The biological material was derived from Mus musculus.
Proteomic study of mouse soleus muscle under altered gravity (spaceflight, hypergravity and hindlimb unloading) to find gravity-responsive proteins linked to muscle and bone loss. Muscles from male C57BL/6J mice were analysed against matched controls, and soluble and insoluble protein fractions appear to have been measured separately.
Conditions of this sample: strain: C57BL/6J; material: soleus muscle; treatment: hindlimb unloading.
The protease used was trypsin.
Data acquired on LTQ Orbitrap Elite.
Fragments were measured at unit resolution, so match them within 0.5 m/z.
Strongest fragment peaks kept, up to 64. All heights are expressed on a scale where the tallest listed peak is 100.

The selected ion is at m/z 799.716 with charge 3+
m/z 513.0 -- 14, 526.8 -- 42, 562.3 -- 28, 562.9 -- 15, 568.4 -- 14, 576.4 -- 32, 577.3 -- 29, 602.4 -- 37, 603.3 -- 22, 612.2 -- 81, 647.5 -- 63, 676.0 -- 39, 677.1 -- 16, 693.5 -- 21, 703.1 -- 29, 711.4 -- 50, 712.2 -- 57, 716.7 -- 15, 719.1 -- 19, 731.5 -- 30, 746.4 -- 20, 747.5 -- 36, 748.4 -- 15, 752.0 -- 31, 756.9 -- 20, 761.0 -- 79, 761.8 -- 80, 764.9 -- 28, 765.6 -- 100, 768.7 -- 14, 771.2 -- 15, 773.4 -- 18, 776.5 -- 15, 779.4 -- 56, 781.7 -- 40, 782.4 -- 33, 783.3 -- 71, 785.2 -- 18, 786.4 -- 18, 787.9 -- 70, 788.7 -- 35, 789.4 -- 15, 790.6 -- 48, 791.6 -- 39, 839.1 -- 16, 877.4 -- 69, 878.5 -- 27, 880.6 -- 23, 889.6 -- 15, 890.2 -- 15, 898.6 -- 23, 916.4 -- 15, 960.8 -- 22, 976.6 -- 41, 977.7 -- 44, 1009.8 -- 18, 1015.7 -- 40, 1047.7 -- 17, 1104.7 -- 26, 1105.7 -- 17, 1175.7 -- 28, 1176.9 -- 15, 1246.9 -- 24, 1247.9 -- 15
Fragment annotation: 602.4 [y5]; 790.6 [y7 +ST]; 877.4 [y8 +S]; 976.6 [y9 +V]; 1104.7 [y11 +GA]; 1175.7 [y12 +A]; 1246.9 [y13 +A]; 1009.8 [y20 2+]; 756.9 [y22 3+ +SY]; 526.8 [b9 2+]; 612.2 [b11 2+ +VA]; 647.5 [b12 2+ +A]; 676.0 [b13 2+ +G]; 711.4 [b14 2+ +A]; 761.0 [b15 2+ +V]; 773.4 [y7-NH3]; 839.1 [b17-H2O 2+]; 889.6 [b18-H2O 2+]; 898.6 [b18 2+ or b8-NH3]; 1047.7 [y10 or b21 2+]; 878.5 [y8 M+1]; 1105.7 [y11 M+1]; 1176.9 [y12 M+1]; 1247.9 [y13 M+1]
Peptide call: ESYRGHQGHVAAGAVSSTPSNER (prob. 99%)
Modified residues: none | Bond coverage: 11 of 22 | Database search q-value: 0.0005 | Protein: Synemin (Synm, Q70IV5) | Species: Mus musculus | Precursor neutral mass: 2396.126 Da | Order taken from the database: S2-Y3, R4-H9, S17-T18, P19-R23